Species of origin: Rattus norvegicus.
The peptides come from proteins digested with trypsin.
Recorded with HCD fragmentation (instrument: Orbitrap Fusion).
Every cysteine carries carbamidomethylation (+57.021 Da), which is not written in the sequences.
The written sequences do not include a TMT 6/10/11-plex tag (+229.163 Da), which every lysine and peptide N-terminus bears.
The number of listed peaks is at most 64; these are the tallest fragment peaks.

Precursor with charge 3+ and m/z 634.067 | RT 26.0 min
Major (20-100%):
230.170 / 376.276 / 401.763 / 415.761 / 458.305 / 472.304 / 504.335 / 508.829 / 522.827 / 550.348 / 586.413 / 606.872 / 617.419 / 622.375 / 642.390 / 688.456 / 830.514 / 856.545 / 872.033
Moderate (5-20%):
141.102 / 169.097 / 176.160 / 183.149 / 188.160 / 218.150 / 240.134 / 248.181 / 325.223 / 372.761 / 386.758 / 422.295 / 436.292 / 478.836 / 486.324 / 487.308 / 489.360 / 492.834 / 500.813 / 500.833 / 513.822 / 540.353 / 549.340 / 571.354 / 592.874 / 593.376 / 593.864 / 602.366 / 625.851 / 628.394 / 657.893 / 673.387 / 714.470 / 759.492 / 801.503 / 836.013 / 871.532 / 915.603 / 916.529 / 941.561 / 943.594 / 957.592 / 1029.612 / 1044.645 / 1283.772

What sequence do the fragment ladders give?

The precursor m/z of 634.067 at charge 3+ translates to a neutral mass of 1899.179 Da.

y ladder from the C-terminus, baseline water + proton = 19.018:
y1 376.276: +357.258 = K(+229.16)
y2 504.335: +128.059 = Q
y3 617.419: +113.084 = L/I
y4 688.456: +71.037 = A
y5 759.492: +71.036 = A
y6 856.545: +97.053 = P
y7 957.592: +101.047 = T
Subtract the last y ion from the whole peptide (MH+): 942.59 = unidentified residues

With a proton (1.007) as the starting point, the b ladder from the N-terminus reads:
b ion 830.514: +829.507 = unidentified residues
b ion 943.594: +113.080 = L/I
b ion 1044.645: +101.051 = T
b ion 1283.772: +239.127 = unidentified residues
The gap from the last b ion to the whole peptide (MH+, less water) is 598.40, which corresponds to unidentified residues

Result: {829.507}LTPAALQK, incomplete where a mass is shown. Any L could be I.

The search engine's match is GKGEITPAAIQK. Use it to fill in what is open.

829.507 Da is [+229.1629]-GK[+229.1629]GE, whose residues add up to 829.506.
Calculated mass 1899.176 Da; observed 1899.179 Da.

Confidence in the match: firm, 99%
Assigned peaks: 141.102 is PA-CO internal; 169.097 is PA internal; 230.170 is whole tag; 240.134 is PAA internal; 376.276 is y1; 415.761 is b4(2+); 472.304 is b5(2+); 486.324 is y2-H2O; 487.308 is y2-NH3; 504.335 is y2; 513.822 is b6-H2O(2+); 522.827 is b6(2+); 571.354 is b7(2+); 606.872 is b8(2+); 617.419 is y3; 628.394 is precursor-NH3(3+); 642.390 is b9(2+); 688.456 is y4; 759.492 is y5; 830.514 is b4; 856.545 is y6; 915.603 is a5; 943.594 is b5; 957.592 is y7; 1044.645 is b6; 1283.772 is b9